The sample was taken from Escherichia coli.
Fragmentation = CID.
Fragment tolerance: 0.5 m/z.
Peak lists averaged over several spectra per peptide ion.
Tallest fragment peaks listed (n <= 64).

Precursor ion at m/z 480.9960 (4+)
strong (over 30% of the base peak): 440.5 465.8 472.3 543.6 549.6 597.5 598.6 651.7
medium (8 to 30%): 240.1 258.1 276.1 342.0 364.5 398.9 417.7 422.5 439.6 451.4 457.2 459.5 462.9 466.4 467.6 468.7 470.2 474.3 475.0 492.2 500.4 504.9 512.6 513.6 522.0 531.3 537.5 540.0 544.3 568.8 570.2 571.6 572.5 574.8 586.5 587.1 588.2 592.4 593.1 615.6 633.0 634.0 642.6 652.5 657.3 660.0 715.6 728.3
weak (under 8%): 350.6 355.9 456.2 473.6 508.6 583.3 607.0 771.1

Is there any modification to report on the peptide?
None to report.

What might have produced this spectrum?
{"LREGNSAGKETSAKSEEK": "99%"}

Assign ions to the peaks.
- 276.1: y2+
- 440.5: y8++
- 456.2: b4+
- 457.2: b9++
- 492.2: y4+
- 504.9: y9++
- 508.6: y15+++
- 522.0: b10++
- 549.6: b16+++
- 568.8: y10++
- 570.2: b5+
- 597.5: y11++
- 607.0: b12-H2O++
- 633.0: y12++
- 651.7: b13++
- 657.3: b6+
- 715.6: b14++
- 728.3: b7+

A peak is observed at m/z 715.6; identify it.
m/z 715.6 = b14++; the first 14 residues (LREGNSAGKETSAK), charge 2+.

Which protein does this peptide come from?
Dihydrolipoyllysine-residue succinyltransferase component of 2-oxoglutarate dehydrogenase complex (sucB, P0AFG6), residues 77 to 94.